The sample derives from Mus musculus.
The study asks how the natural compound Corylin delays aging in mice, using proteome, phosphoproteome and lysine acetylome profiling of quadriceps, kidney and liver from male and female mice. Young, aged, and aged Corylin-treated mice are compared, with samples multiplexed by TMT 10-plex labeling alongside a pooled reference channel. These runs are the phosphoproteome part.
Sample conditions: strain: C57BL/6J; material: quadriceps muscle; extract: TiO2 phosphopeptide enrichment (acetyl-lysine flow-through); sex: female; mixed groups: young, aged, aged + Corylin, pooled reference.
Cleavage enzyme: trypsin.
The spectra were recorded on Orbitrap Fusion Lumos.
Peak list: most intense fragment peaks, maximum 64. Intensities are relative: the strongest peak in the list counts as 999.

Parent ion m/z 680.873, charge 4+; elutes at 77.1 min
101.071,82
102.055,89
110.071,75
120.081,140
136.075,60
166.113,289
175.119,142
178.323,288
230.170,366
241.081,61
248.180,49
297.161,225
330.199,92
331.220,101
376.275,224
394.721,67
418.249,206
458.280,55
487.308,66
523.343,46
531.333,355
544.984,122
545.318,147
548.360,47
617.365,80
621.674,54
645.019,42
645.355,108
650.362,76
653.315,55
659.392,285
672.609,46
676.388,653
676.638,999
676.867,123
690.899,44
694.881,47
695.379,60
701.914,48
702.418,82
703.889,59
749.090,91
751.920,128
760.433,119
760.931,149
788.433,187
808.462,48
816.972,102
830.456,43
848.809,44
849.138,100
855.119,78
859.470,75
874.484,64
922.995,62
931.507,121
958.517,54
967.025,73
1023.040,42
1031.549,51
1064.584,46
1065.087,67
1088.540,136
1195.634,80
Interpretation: [TMT6plex]-STLQEANDILNNLK[TMT6plex]DFDRR
Probability correct: 99%
PTMs: a TMT 6/10/11-plex tag on the N-terminus and a TMT 6/10/11-plex tag on K14
Calculated mass: 2719.4659 Da
Share of listed intensity explained: 53%
Cleavages seen: 12 of 18
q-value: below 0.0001
Protein match: Laminin subunit gamma-1 (Lamc1, P02468)
Protein's organism: Mus musculus
Stretches of unproven order: S1-T2, N11-D15, F16-D17
Peak assignments:
* 230.170 = whole tag
* 531.333 = b3
* 166.113 = y2^2+
* 659.392 = b4
* 297.161 = y4^2+
* 418.249 = b2
* 788.433 = b5
* 760.931 = y10^2+ isotope
* 545.318 = y11^3+ isotope
* 175.119 = y1
* 120.081 = F immonium
* 1088.540 = b8
* 751.920 = y10-NH3^2+
* 544.984 = y11^3+
* 931.507 = y13^2+
* 760.433 = y10^2+
* 816.972 = y11^2+
* 331.220 = y2
* 102.055 = E immonium
* 101.071 = Q immonium
* 1195.634 = b17^2+
* 859.470 = b6
* 967.025 = y14^2+
* 1065.087 = b15^2+ isotope
* 874.484 = y12^2+
* 922.995 = y13-NH3^2+
* 695.379 = y9-NH3^2+
* 703.889 = y9^2+
* 958.517 = y14-NH3^2+
* 1031.549 = y15^2+
* 808.462 = y11-NH3^2+
* 694.881 = y9-H2O^2+
* 1064.584 = b15^2+
* 1023.040 = y15-NH3^2+
* 645.019 = y14^3+